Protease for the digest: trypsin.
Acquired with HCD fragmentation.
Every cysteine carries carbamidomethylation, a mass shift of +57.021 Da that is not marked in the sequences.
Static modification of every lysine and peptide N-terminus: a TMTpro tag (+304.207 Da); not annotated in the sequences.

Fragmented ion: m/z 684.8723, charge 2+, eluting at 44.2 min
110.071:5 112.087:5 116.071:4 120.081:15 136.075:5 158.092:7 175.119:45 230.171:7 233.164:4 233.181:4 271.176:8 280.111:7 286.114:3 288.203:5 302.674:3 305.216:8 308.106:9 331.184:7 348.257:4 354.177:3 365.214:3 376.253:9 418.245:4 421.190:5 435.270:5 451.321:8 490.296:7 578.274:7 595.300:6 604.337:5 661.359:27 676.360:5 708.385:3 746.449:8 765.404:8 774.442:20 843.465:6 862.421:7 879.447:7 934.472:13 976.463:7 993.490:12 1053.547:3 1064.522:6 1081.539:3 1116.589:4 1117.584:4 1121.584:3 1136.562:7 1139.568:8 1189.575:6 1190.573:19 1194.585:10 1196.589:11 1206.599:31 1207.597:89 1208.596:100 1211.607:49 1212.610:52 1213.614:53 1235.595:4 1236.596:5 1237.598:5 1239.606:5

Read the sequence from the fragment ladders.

Since the precursor at m/z 684.8723 has charge 2+, its neutral mass is 1367.730 Da.

y ladder (C-terminus first), start = water + proton (19.018):
y1 175.119: +156.101 = R
y2 288.203: +113.084 = L/I
y3 435.270: +147.067 = F
y4 595.300: +160.030 = C(+57.02)
y5 708.385: +113.085 = L/I
y6 765.404: +57.019 = G
y7 879.447: +114.043 = N
y8 993.490: +114.043 = N
Intact peptide (MH+) less the final y ion: 375.25 = A with the terminal +304.21

The b series goes from the N-terminus, and its starting value is a proton (1.007):
b1 376.253: +375.246 = A with the terminal +304.21
b2 490.296: +114.043 = N
b3 604.337: +114.041 = N
b4 661.359: +57.022 = G
b5 774.442: +113.083 = L/I
b6 934.472: +160.030 = C(+57.02)
b7 1081.539: +147.067 = F
Interval from the last b ion to the full peptide (MH+ less H2O): 269.19 = a gap that could be L/I + R

matched_peptide = ANNGICFLR; calculated_mass = 1367.730 Da. Telling L from I takes more than these masses.

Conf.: confident, 99%
Matched peaks: {"112.087": "R-NH3 immonium", "120.081": "F immonium", "158.092": "y1-NH3", "175.119": "y1", "271.176": "y2-NH3", "286.114": "int. NNG", "288.203": "y2", "305.216": "whole tag", "348.257": "a1", "376.253": "b1", "418.245": "y3-NH3", "421.190": "int. ICF", "435.270": "y3", "490.296": "b2", "578.274": "y4-NH3", "595.300": "y4", "604.337": "b3", "661.359": "b4", "676.360": "precursor-NH3 2+", "708.385": "y5", "746.449": "a5", "765.404": "y6", "774.442": "b5", "862.421": "y7-NH3", "879.447": "y7", "934.472": "b6", "976.463": "y8-NH3", "993.490": "y8", "1053.547": "a7", "1064.522": "b7-NH3", "1081.539": "b7"}